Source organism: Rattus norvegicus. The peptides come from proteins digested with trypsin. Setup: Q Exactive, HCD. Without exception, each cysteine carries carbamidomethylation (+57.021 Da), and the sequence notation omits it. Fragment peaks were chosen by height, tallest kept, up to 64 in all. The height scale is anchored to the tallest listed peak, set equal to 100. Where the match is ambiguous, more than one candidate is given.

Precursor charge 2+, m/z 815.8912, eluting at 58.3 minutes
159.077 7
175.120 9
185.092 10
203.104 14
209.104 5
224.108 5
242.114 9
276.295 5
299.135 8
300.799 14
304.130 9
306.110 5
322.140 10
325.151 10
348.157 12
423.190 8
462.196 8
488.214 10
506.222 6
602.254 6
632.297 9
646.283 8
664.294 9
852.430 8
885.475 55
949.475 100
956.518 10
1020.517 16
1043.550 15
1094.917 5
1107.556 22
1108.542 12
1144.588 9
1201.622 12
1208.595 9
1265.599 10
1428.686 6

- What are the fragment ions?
  175.120 y1 +R, 852.430 y8, 949.475 y9 +P, 1020.517 y10 +A, 1107.556 y11 +S, 1208.595 y12 +T, 1265.599 y13 +G, 1428.686 y14 +Y, 203.104 b2 +TT, 423.190 b4 +YG, 956.518 y10-CH4SO, 1043.550 y11-CH4SO, 1201.622 y13-CH4SO, 185.092 b2-H2O, 348.157 b3-H2O, 506.222 b5-H2O, 664.294 b7-H2O, 159.077 int GT, 304.130 int TYG-H2O, 322.140 int TYG

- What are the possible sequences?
  * TTYGTSAPSM(+15.99)TSAALR | firm

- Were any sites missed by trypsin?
  Count: 0.

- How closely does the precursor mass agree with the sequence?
  The calculated m/z equals 815.8907; accordingly, the error equals +0.6 ppm.

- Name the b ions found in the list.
  b2 and b4.